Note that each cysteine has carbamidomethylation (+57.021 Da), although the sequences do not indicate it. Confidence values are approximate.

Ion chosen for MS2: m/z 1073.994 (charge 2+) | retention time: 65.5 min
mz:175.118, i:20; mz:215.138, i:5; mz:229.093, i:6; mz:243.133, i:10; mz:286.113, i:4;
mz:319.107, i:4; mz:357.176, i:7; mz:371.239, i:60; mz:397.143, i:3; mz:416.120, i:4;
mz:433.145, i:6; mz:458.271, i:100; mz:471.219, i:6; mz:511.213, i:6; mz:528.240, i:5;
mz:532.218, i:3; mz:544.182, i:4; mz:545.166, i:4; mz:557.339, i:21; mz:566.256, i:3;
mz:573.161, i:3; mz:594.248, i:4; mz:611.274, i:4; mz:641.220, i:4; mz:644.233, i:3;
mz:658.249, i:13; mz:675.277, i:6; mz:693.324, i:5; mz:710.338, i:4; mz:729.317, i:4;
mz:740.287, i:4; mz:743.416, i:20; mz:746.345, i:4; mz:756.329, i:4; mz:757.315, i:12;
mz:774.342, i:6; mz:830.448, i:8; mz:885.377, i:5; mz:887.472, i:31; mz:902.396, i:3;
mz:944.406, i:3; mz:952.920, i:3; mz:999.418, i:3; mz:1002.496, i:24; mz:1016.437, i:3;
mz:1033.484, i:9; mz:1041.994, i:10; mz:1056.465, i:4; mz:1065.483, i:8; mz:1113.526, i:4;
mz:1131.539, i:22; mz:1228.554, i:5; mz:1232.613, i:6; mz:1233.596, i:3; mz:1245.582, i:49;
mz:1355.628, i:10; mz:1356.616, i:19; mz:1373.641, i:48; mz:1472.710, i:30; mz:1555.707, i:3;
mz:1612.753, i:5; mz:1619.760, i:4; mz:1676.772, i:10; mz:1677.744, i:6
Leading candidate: LENNGM[Oxidation]VQNEDGSWVSPVR (99%)
Molecular formula: C89H139N27O33S | Theoretical neutral mass: 2145.9749 Da | Bond coverage: 16 of 18 | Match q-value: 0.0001 | Protein match: Phospholipase A1 (AXG93_223s1230, A0A176W5H7) | Residues: 583-601 | Order not fixed by the main ion series: L1-E2, P17-V18
Peak annotations: y1 = 175.118; a2 = 215.138; internal-NN = 229.093; b2 = 243.133; internal-NNG = 286.113; internal-NGM[Oxidation] = 319.107; b3 = 357.176; y3 = 371.239; internal-NNGM[Oxidation] = 433.145; y4 = 458.271; b4 = 471.219; b5-NH3 = 511.213; b5 = 528.240; y5 = 557.339; b6-CH4SO = 611.274; b6-NH3 = 658.249; b6 = 675.277; y6 = 743.416; a7 = 746.345; b7-H2O = 756.329; b7-NH3 = 757.315; b7 = 774.342; y7 = 830.448; b8-NH3 = 885.377; y8 = 887.472; b8 = 902.396; y17-NH3++ = 944.406; y17++ = 952.920; b9-NH3 = 999.418; y9 = 1002.496; b9 = 1016.437; prec-CH4SO++ = 1041.994; prec-NH3++ = 1065.483; y10-H2O = 1113.526; y10 = 1131.539; y11-NH3 = 1228.554; y11 = 1245.582; y12-H2O = 1355.628; y12-NH3 = 1356.616; y12 = 1373.641; y13 = 1472.710; y15 = 1676.772

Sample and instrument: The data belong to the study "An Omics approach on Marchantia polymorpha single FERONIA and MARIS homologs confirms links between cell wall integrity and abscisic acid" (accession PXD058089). Source species: Marchantia polymorpha. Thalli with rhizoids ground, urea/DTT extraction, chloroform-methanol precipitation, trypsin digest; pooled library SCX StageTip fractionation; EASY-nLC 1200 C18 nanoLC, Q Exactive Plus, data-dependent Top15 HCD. The sample: run type: fraction series; material: thallus with rhizoids; pooled conditions: Tak-1, Tak-2, Mpfer-1, Mpmri-1; extract: strong cation exchange fractionation; fraction: SCX fraction 5. Proteins were subjected to digestion with trypsin. Instrument used: Q Exactive Plus. Fragmentation used: HCD.